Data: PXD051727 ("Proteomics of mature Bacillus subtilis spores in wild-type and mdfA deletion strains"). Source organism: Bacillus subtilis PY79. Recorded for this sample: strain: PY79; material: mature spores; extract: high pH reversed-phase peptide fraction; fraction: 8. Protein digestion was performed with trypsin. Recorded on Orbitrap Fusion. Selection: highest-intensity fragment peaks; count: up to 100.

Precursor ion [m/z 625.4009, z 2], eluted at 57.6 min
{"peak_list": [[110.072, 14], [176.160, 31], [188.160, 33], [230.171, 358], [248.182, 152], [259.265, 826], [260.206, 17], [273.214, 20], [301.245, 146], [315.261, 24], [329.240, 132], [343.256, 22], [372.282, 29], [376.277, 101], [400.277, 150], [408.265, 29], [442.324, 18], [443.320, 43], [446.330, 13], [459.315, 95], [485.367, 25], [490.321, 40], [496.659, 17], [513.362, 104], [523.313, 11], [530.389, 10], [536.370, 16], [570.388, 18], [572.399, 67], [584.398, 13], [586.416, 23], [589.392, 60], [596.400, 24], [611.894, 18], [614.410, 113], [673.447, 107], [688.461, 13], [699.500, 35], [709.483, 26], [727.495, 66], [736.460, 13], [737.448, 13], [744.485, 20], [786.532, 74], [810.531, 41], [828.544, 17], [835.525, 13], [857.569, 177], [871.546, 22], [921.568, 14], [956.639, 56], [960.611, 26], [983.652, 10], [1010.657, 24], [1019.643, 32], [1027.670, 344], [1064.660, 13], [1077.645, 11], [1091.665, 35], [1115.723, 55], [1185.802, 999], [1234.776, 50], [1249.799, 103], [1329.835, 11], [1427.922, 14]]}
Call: (+229.16)-VALTLM(+15.99)K(+229.16)
Probability correct: 99%
Competing matches: n/a
Mods: a TMT 6/10/11-plex tag on the N-terminus, oxidation on M6 and a TMT 6/10/11-plex tag on K7; Calculated monoisotopic mass: 1248.7881 Da; Error: -0.7 ppm; Share of listed intensity explained: 39%; Cleavages seen: 6 of 6; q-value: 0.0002; Organism: Bacillus subtilis
Ion assignments:
  230.17 intact tag
  301.25 a1
  329.24 b1
  372.28 a2
  376.28 y1
  400.28 b2
  459.32 y2-CH4SO
  485.37 a3
  513.36 b3
  523.31 y2
  572.40 y3-CH4SO
  586.42 a4
  596.40 b4-H2O
  614.41 b4
  673.45 y4-CH4SO
  699.50 a5
  709.48 b5-H2O
  727.50 b5
  737.45 y4
  786.53 y5-CH4SO
  810.53 b6-CH4SO
  857.57 y6-CH4SO
  921.57 y6
  1249.80 prec